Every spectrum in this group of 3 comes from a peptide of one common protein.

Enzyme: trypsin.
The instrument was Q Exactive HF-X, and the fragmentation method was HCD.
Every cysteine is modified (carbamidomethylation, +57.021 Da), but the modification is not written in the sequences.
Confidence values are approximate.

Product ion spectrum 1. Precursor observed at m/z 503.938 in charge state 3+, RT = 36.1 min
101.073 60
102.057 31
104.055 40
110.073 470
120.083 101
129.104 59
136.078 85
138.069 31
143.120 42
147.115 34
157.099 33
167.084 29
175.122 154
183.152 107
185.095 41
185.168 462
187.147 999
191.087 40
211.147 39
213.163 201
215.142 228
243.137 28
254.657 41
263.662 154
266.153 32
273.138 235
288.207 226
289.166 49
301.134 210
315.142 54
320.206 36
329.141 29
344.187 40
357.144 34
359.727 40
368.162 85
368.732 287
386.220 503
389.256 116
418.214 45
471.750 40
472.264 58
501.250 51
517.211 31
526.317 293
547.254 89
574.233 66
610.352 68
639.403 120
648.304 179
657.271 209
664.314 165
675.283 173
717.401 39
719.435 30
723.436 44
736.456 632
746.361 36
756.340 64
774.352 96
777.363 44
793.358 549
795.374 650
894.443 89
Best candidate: HYSEGTVPLHTLR, almost certain
Ion assignments: 102.06 -> immonium E | 110.07 -> immonium H | 136.08 -> immonium Y | 175.12 -> y1+ | 183.15 -> internal PL-CO | 187.15 -> internal TL-CO | 211.15 -> internal PL | 215.14 -> internal TL | 254.66 -> y4-H2O++ | 263.66 -> y4++ | 273.14 -> a2+ | 288.21 -> y2+ | 301.13 -> b2+ | 320.21 -> y5++ | 329.14 -> b6-H2O++ | 359.73 -> y6-H2O++ | 368.73 -> y6++ | 389.26 -> y3+ | 517.21 -> b4+ | 526.32 -> y4+ | 574.23 -> b5+ | 639.40 -> y5+ | 657.27 -> b6-H2O+ | 675.28 -> b6+ | 719.44 -> y6-NH3+ | 736.46 -> y6+ | 746.36 -> a7+ | 756.34 -> b7-H2O+ | 774.35 -> b7+

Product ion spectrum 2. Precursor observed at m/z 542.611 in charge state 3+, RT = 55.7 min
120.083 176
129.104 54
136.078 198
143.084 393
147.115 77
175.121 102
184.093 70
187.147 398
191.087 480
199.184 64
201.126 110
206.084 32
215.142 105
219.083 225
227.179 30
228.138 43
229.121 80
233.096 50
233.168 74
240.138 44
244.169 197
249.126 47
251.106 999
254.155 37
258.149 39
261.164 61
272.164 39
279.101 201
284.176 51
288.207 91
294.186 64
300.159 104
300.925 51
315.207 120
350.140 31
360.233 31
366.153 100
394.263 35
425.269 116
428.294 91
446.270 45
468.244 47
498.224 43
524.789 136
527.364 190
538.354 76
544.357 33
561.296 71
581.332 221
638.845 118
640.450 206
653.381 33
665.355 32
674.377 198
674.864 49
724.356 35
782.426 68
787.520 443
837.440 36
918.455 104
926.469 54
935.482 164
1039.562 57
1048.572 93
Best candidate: DYADLLH[+15.9949]EDLHIR, highly likely
Ion assignments: 136.08 -> immonium Y | 175.12 -> y1+ | 251.11 -> a2+ | 261.16 -> y4-NH3++ | 279.10 -> b2+ | 288.21 -> y2+ | 300.16 -> internal ADL | 350.14 -> b3+ | 425.27 -> y3+ | 468.24 -> y7++ | 524.79 -> y8++ | 538.35 -> y4+ | 581.33 -> y9++ | 638.85 -> y10++ | 653.38 -> y5+ | 665.36 -> y11-H2O++ | 782.43 -> y6+ | 918.46 -> y7-NH3+ | 935.48 -> y7+ | 1048.57 -> y8+

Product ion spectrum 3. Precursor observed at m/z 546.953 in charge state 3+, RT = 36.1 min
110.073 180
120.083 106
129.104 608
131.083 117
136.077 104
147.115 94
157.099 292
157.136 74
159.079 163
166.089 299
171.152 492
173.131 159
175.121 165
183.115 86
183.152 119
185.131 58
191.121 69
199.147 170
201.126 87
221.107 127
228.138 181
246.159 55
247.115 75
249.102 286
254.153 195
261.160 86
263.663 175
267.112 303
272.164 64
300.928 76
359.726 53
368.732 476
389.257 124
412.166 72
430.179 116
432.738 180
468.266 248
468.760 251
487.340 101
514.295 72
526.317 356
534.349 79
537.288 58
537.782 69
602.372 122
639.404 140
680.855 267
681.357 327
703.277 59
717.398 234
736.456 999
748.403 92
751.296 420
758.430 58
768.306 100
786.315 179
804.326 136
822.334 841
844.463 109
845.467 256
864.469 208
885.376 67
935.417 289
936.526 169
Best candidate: EHYSEGTVPLHTLR, almost certain
Ion assignments: 110.07 -> immonium H | 136.08 -> immonium Y | 175.12 -> y1+ | 249.10 -> b2-H2O+ | 263.66 -> y4++ | 267.11 -> b2+ | 359.73 -> y6-H2O++ | 368.73 -> y6++ | 389.26 -> y3+ | 412.17 -> b3-H2O+ | 430.18 -> b3+ | 526.32 -> y4+ | 639.40 -> y5+ | 703.28 -> b6+ | 736.46 -> y6+ | 786.32 -> b7-H2O+ | 804.33 -> b7+

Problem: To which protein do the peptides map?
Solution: Small ribosomal subunit protein uS3 (rpsC, A0A1D2KUI7, Brochothrix thermosphacta).

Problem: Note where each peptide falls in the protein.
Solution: DYADLLHEDLHIR (27-39), EHYSEGTVPLHTLR (165-178), HYSEGTVPLHTLR (166-178).

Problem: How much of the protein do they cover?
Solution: 27 of 220 residues; coverage 12%.